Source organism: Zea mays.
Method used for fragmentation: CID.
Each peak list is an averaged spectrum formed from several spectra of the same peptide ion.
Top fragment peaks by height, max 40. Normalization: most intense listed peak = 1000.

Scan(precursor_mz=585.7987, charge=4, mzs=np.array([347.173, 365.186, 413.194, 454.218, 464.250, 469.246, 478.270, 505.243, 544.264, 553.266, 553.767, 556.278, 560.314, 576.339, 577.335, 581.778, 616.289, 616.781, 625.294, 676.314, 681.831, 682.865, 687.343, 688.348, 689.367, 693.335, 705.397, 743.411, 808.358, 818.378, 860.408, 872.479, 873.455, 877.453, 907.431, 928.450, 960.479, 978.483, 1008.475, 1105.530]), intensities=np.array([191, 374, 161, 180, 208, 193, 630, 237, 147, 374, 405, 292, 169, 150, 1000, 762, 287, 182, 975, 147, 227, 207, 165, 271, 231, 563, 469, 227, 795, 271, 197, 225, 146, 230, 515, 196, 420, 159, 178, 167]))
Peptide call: INHLVQN[Deamidated]GTLSGPTVDHSFFR
How sure: firm
Modified residues: deamidation on N7 | Formula: C104H158N30O32 | Calculated monoisotopic mass: 2339.1658 Da | Bond coverage: 14 of 20 | Order not fixed by the main ion series: I1-H3, N7-T9, F19-R21
Fragment annotation: y5^2 at 347.173, b3 at 365.186, int(PTVD) at 413.194, y7^2 at 454.218, int(NHLV) at 464.250, y3 at 469.246, b4 at 478.270, y9-H2O^2 at 544.264, y9^2 at 553.266, y9^2 13C at 553.767, y4 at 556.278, b5-NH3 at 560.314, b5 at 577.335, y10^2 at 581.778, y11-H2O^2 at 616.289, y11-NH3^2 at 616.781, y11^2 at 625.294, y5-NH3 at 676.314, y12^2 at 681.831, y5 at 693.335, b6 at 705.397, y6 at 808.358, y15^2 at 818.378, b8-NH3 at 860.408, y7 at 907.431, b9-H2O at 960.479, b9 at 978.483, y8 at 1008.475, y9 at 1105.530